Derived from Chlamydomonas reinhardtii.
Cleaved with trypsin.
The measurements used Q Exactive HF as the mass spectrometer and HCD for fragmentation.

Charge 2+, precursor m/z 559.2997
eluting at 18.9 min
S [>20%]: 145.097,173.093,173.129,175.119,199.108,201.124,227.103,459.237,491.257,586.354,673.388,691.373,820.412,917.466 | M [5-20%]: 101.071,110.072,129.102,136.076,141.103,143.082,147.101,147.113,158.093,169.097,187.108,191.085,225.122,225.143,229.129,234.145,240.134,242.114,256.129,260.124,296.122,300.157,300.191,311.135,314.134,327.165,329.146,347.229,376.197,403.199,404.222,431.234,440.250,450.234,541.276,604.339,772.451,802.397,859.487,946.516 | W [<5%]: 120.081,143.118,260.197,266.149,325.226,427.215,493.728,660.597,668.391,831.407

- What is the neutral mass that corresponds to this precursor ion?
  Mass (neutral) 1116.585 Da, computed as (m/z − 1.00728) × 2.

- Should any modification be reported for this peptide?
  No, nothing to report.

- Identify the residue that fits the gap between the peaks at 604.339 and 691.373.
  Peak-to-peak difference 87.034; matches serine (S), residue mass 87.032.

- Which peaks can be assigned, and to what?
  y1 +R 175.119; y4 +GTA 404.222; y5 +S 491.257; y6 +L 604.339; y7 +S 691.373; y8 +E 820.412; y9 +P 917.466; y9++ 459.237; b2 +TV 201.124; b4 +PE 427.215; y1-NH3 158.093; y2-NH3 229.129; y8-H2O 802.397; y9-H2O++ 450.234; a2 173.129; TA-CO internal 145.097; TA internal 173.093; PE-CO internal 199.108; PE internal 227.103; PES-H2O internal 296.122; PES internal 314.134

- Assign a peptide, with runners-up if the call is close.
  TVPESLSGTAR
Posterior probability: 0.99

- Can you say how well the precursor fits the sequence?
  Taking 559.2960 as the calculated m/z, the error equals +6.6 ppm.

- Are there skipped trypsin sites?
  Zero.

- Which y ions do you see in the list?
  y1, y4, y5, y6, y7, y8 and y9.